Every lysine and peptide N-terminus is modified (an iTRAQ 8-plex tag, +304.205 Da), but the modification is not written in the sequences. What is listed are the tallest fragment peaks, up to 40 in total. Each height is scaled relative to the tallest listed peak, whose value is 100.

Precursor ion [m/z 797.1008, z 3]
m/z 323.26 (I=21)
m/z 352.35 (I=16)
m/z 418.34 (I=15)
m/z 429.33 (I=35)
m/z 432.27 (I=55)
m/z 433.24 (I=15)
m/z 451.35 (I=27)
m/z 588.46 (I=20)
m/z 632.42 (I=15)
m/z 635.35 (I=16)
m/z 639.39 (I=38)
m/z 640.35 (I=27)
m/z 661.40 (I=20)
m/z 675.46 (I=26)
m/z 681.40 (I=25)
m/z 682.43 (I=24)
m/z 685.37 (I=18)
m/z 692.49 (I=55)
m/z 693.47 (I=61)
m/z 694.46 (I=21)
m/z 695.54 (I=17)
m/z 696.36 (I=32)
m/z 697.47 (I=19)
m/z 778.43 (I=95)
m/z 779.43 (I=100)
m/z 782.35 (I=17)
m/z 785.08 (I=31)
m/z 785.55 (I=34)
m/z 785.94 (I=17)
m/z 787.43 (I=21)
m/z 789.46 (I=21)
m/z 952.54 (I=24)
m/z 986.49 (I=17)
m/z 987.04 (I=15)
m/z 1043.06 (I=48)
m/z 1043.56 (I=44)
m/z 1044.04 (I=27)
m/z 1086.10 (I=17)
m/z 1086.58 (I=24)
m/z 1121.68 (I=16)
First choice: LSSTLTLTSTQYNSHK
Confidence in the match: secure, 99%
Alternatives: none in contention
PTMs: only the fixed ones
Formula: C90[13C]14H173N27[15N]2O34
Theoretical neutral mass: 2388.3110 Da
Precursor mass error: -12.7 ppm
Peptide ends: one end was not made by the enzyme
Fragment ions:
m/z 451.35: y1
m/z 588.46: y2
m/z 675.46: y3
m/z 789.46: y4
m/z 952.54: y5
m/z 685.37: y9^2
m/z 986.49: y15^2
m/z 418.34: b1
m/z 693.47: b4
m/z 1121.68: b8
m/z 694.46: b4 iso1

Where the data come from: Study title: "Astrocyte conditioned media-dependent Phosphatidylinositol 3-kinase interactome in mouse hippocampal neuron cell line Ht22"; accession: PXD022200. The material is from Mus musculus. Light formalin crosslinking, p85 PI3K immunoprecipitation, urea denaturation, TCEP/4-vinylpyridine, trypsin digest, iTRAQ 8plex, pooled; C18 pH 2 cleanup plus high-pH RP fractions; 260-min nano-LC C18, Orbitrap Fusion SPS-MS3 reporter quantification. Recorded for this sample: strain: Ht22; material: cells; extract: PI3K p85 immunoprecipitate; mixed channels: astrocyte conditioned media x3, cell-free media x3, blocking-peptide negative control. enzyme=trypsin. Precursors were fragmented using CID; instrument: Orbitrap Fusion. Low-resolution MS/MS; allow 0.5 m/z on fragment masses.